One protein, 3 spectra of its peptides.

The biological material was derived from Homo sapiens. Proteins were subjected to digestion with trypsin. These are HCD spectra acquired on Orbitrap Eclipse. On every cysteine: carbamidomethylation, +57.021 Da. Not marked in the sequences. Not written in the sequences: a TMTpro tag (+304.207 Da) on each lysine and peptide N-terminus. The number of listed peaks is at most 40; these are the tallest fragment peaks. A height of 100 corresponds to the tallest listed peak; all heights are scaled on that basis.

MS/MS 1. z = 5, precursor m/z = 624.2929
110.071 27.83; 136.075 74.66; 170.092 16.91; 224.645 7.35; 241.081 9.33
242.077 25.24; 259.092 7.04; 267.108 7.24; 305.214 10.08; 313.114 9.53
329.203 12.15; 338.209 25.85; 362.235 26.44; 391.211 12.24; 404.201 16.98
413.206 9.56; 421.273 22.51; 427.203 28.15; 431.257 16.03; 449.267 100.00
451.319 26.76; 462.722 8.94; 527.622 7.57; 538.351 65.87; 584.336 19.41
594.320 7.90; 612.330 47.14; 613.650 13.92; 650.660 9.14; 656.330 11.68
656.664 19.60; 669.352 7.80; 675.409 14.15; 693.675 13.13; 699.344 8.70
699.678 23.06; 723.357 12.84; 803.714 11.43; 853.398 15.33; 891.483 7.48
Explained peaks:
- 451.319: y1 +K
- 538.351: y2 +S
- 675.409: y3 +H
- 338.209: y3²⁺
- 891.483: y5 +SE
- 656.330: y13³⁺
- 699.344: y14³⁺ +E
- 362.235: b1 +G
- 449.267: b2 +S
- 612.330: b3 +Y
- 669.352: b4 +G
- 329.203: y3-H2O²⁺
- 431.257: b2-H2O
- 594.320: b3-H2O
- 853.398: b6-H3PO4
- 421.273: a2
- 584.336: a3
- 241.081: EE-H2O internal
- 259.092: EE internal
- 267.108: EH internal
- 110.071: Imm-H
- 136.075: Imm-Y
- 305.214: tag ion
- 656.664: y13³⁺ M+1
Candidate: GSYGS(+79.97)DAEEEEYRQQLSEHSK
Confidence: firm, 98%

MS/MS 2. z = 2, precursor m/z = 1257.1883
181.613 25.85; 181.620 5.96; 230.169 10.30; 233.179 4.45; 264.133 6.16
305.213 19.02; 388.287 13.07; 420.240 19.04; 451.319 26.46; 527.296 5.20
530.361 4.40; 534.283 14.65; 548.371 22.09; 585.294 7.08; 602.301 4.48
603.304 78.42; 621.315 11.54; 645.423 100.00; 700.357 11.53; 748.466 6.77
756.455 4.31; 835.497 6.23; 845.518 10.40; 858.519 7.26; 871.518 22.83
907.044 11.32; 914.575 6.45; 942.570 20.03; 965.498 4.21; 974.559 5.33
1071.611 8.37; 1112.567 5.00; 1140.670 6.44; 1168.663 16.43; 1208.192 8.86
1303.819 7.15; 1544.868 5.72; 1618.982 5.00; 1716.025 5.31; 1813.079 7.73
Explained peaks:
- 451.319: y1 +K
- 548.371: y2 +P
- 645.423: y3 +P
- 871.518: y5 +PE
- 1303.819: y6 +K
- 1618.982: y9 +PAF
- 1716.025: y10 +P
- 858.519: y10²⁺
- 1813.079: y11 +P
- 907.044: y11²⁺
- 420.240: b1 +D
- 534.283: b2 +N
- 530.361: y2-H2O
- 756.455: y4-H2O
- 603.304: b3-H3PO4
- 700.357: b4-H3PO4
- 965.498: b7-H3PO4
- 1112.567: b8-H3PO4
- 1544.868: b9-H3PO4
- 1208.192: precursor-H3PO4²⁺
- 748.466: PAFK internal
- 845.518: PPAFK internal
- 942.570: PPPAFK internal
- 974.559: PAFKPE internal
- 305.213: tag ion
Candidate: DNS(+79.97)PPPAFKPEPPK
Confidence: firm, 99%

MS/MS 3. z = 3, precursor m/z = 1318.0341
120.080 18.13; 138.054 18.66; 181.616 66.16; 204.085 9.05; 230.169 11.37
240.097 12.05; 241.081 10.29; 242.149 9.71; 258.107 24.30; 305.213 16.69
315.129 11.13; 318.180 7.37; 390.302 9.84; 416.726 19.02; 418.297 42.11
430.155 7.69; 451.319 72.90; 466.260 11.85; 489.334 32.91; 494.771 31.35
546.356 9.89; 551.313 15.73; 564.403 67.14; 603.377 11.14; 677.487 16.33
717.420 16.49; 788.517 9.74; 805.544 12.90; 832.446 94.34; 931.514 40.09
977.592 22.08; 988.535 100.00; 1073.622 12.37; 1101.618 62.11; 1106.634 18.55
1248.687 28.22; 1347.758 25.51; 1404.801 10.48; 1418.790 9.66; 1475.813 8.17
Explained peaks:
- 451.319: y1 +K
- 564.403: y2 +L
- 677.487: y3 +I
- 805.544: y4 +Q
- 977.592: y6 +GD
- 1106.634: y7 +E
- 1404.801: y10 +GLQ
- 418.297: b1 +L
- 489.334: b2 +A
- 546.356: b3 +G
- 603.377: b4 +G
- 717.420: b5 +N
- 832.446: b6 +D
- 931.514: b7 +V
- 988.535: b8 +G
- 1101.618: b9 +I
- 1248.687: b10 +F
- 1347.758: b11 +V
- 1418.790: b12 +A
- 1475.813: b13 +G
- 788.517: y4-NH3
- 390.302: a1
- 1073.622: a9
- 240.097: QE-H2O internal
- 242.149: IQ internal
- 258.107: QE internal
- 315.129: QEG internal
- 318.180: GIF internal
- 430.155: QEGD internal
- 120.080: Imm-F
- 305.213: tag ion
Candidate: LAGGNDVGIFVAGIQEGTSAEQEGLQEGDQILK
Confidence: firm, 99%

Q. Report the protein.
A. Tight junction protein 2 (TJP2, Q9UDY2).

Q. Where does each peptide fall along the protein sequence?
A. LAGGNDVGIFVAGIQEGTSAEQEGLQEGDQILK (525-557), DNSPPPAFKPEPPK (984-997), GSYGSDAEEEEYRQQLSEHSK (1155-1175).

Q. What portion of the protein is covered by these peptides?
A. Residue count: 68 covered of 1190 total (6%).